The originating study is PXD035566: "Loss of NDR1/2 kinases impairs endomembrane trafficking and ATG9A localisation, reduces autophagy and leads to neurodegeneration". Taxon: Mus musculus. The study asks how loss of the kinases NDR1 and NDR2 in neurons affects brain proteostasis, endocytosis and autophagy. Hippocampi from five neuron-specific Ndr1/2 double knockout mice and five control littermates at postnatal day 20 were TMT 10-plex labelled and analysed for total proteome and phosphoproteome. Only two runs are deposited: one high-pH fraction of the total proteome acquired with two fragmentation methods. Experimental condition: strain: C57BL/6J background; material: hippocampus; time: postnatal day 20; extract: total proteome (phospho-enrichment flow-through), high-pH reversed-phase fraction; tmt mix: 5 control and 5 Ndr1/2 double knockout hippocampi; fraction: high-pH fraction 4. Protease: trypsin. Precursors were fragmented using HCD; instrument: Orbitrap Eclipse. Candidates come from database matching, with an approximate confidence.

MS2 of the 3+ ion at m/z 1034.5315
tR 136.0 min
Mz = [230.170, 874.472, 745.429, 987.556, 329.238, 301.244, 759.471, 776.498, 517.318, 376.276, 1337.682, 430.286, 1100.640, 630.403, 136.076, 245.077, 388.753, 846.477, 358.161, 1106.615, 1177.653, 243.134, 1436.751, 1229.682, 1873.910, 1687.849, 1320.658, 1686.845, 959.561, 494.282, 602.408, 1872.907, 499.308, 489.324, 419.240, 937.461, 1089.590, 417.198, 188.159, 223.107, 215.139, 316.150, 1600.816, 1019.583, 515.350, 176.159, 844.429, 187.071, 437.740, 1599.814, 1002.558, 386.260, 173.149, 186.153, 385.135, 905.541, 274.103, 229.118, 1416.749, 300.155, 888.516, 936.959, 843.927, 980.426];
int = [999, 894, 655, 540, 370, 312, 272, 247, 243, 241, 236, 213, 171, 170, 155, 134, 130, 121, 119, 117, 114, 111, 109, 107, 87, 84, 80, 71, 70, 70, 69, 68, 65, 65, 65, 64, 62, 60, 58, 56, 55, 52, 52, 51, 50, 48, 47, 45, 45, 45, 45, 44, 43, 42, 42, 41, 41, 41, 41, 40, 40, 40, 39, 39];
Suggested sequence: (tmt)-VTSLDELLEGESYVC(cam)ASNEPFRK(tmt)
Estimated confidence: firm, 99%
Mods: a TMT 6/10/11-plex tag on the N-terminus, carbamidomethylation on C15 and a TMT 6/10/11-plex tag on K23
Molecular formula: C130[13C]8H219N31[15N]2O45S
Monoisotopic mass: 3100.5793 Da
Error: -2.1 ppm
Explained intensity: 93%
Backbone bonds with an ion: 19 of 22
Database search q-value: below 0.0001
Neutral mass: 3100.573 Da
Residues the ladder does not order: G10-E11, P20-R22
Assigned peaks: 376.276 -> y1 +K(tmt), 776.498 -> y4 +PFR, 388.753 -> y4 2+, 905.541 -> y5 +E, 1019.583 -> y6 +N, 1106.615 -> y7 +S, 1177.653 -> y8 +A, 1337.682 -> y9 +C(cam), 1436.751 -> y10 +V, 1599.814 -> y11 +Y, 1686.845 -> y12 +S, 843.927 -> y12 2+, 1872.907 -> y14 +GE, 936.959 -> y14 2+, 329.238 -> b1 +(tmt)-V, 430.286 -> b2 +T, 517.318 -> b3 +S, 630.403 -> b4 +L, 745.429 -> b5 +D, 874.472 -> b6 +E, 987.556 -> b7 +L, 1100.640 -> b8 +L, 1229.682 -> b9 +E, 515.350 -> y2-NH3, 759.471 -> y4-NH3, 888.516 -> y5-NH3, 1002.558 -> y6-NH3, 1089.590 -> y7-NH3, 1320.658 -> y9-NH3, 499.308 -> b3-H2O, 301.244 -> a1, 489.324 -> a3, 602.408 -> a4, 846.477 -> a6, 959.561 -> a7, 187.071 -> int. EG, 215.139 -> int. EL-CO, 229.118 -> int. LD, 243.134 -> int. EL, 245.077 -> int. DE, 274.103 -> int. GES, 300.155 -> int. LEG, 316.150 -> int. SLD, 358.161 -> int. LDE, 417.198 -> int. TSLD, 136.076 -> immonium Y, 230.170 -> whole tag, 844.429 -> y12 2+ M+1, 937.461 -> y14 2+ M+1, 1600.816 -> y11 M+1, 1687.849 -> y12 M+1, 1873.910 -> y14 M+1